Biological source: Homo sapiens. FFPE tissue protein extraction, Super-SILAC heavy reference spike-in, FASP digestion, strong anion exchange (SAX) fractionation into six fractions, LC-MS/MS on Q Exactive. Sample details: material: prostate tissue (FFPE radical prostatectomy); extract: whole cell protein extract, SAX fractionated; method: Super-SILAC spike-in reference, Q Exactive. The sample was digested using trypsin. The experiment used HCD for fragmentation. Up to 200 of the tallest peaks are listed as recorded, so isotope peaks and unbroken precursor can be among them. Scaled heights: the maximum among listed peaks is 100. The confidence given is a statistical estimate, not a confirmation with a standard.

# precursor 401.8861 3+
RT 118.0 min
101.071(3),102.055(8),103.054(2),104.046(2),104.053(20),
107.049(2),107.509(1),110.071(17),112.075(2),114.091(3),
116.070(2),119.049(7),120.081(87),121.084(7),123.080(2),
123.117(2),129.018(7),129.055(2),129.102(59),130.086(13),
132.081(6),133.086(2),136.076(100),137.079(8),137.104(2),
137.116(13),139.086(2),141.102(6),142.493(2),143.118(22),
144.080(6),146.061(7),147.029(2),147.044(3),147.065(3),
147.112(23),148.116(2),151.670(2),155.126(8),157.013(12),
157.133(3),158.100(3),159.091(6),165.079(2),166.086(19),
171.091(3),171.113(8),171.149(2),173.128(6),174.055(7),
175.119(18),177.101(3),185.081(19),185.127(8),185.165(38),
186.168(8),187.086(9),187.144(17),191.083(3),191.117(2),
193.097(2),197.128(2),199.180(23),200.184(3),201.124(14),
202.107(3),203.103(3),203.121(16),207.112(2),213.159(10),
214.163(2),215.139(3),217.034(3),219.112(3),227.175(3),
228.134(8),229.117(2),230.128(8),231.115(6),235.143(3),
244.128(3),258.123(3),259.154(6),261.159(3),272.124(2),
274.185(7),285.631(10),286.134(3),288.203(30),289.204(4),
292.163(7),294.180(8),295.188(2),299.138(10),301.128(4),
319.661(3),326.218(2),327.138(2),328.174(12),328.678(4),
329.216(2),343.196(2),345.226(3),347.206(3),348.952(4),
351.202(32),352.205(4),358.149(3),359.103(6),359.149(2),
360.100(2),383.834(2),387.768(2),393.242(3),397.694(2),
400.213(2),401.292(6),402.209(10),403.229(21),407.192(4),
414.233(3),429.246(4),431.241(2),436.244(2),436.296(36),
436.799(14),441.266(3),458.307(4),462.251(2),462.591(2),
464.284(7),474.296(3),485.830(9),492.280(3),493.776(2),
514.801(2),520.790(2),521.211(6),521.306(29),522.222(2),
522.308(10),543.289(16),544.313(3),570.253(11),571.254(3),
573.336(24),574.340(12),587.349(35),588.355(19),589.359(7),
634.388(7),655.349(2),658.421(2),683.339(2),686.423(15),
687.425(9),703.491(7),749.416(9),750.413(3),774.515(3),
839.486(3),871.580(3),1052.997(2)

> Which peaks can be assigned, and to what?
ion	m/z
y1	147.112
y2	294.180
y3	351.202
y4	464.284
y5	521.306
y5++	261.159
y6	634.388
y7	749.416
y9++	520.790
b4	570.253
b4++	285.631
b5	683.339
y1-H2O	129.102
y1-NH3	130.086
b3-H2O++	219.112
a2	299.138
internal GLG	228.134
internal YKN[+0.9840]	407.192
internal KN[+0.9840]IG	414.233
Imm-F	120.081
Imm-Y	136.076
Imm-F M+1	121.084
Imm-Y M+1	137.079
y1 M+1	148.116
b4++ M+1	286.134
y3 M+1	352.205
y5 M+1	522.308
b4 M+1	571.254
y7 M+1	750.413

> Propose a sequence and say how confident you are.
YYKN[+0.9840]IGLGFK
Estimated confidence: 0.99
Other possibilities: none close

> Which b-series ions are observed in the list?
b4 and b5.

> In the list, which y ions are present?
y1, y2, y3, y4, y5, y6, y7 and y9.